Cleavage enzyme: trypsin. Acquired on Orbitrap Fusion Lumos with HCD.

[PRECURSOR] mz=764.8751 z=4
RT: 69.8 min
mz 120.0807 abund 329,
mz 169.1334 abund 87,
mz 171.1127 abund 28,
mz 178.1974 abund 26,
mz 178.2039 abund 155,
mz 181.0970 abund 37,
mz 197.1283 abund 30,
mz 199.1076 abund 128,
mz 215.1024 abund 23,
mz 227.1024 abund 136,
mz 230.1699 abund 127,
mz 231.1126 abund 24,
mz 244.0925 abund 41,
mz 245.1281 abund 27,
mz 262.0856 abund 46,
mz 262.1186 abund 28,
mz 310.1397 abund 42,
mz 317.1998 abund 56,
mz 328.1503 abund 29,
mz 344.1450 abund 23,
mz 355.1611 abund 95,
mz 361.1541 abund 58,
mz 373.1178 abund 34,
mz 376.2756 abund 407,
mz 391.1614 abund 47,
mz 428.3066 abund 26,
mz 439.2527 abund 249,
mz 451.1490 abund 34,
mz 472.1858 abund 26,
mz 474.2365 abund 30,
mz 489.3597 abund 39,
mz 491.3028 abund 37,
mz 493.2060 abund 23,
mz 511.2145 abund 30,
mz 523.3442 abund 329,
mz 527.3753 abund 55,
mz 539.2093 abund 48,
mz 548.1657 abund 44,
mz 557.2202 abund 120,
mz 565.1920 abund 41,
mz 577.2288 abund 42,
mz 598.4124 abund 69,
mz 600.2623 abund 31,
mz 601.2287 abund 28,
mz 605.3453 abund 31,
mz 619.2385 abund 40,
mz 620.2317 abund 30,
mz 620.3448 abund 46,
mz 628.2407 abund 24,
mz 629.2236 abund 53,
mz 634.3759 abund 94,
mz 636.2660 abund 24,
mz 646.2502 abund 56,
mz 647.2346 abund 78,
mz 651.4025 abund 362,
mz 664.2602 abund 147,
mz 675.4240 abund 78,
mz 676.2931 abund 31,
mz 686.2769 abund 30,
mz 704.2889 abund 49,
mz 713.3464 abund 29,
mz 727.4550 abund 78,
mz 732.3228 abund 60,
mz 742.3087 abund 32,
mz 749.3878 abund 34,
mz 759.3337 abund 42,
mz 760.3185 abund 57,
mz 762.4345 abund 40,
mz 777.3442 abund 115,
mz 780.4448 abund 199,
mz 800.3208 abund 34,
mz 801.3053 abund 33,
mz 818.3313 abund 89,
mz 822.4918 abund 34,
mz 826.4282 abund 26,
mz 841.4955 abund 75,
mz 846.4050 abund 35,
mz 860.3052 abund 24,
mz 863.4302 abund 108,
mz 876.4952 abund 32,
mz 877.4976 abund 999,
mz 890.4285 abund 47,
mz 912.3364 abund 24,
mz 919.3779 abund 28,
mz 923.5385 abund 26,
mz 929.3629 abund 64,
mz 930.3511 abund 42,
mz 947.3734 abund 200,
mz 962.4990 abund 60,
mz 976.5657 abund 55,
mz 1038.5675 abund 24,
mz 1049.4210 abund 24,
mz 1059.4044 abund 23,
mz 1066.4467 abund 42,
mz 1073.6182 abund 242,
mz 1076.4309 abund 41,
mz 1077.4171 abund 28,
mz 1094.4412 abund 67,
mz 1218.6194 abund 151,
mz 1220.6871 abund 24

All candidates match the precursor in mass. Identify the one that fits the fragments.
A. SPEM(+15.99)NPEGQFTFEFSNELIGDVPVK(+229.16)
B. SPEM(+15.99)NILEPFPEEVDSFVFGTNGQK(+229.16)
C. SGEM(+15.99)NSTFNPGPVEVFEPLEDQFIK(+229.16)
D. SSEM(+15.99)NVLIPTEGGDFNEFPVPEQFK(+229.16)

Candidate D. The counts of b and y ions that match are 3 for A, 1 for B, 2 for C and 15 for D.

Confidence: firm
Fragment annotation: imm(F) (120.0807) | internal-PV-CO (169.1334) | internal-PT-CO (171.1127) | internal-PT-H2O (181.0970) | internal-PV (197.1283) | internal-PT (199.1076) | internal-PE (227.1024) | cleaved tag (230.1699) | internal-NE (244.0925) | internal-FP (245.1281) | internal-M(+15.99)N (262.0856) | internal-FN (262.1186) | internal-PTE-H2O (310.1397) | internal-PTE (328.1503) | internal-PEQ (355.1611) | internal-M(+15.99)NV (361.1541) | y1 (376.2756) | internal-FNE (391.1614) | y5 2+ (439.2527) | b4 (451.1490) | internal-M(+15.99)NVL (474.2365) | y2 (523.3442) | b5-NH3 (548.1657) | internal-PTEGGD (557.2202) | b5 (565.1920) | b6-CH4SO (600.2623) | y3-NH3 (634.3759) | a6 (636.2660) | b6-H2O (646.2502) | b6-NH3 (647.2346) | y3 (651.4025) | b6 (664.2602) | b7-CH4SO (713.3464) | b7-H2O (759.3337) | b7-NH3 (760.3185) | y4-H2O (762.4345) | b7 (777.3442) | y4 (780.4448) | b8-CH4SO (826.4282) | y12 2+ (863.4302) | y5 (877.4976) | b8 (890.4285) | y6 (976.5657) | y7 (1073.6182) | y8 (1220.6871)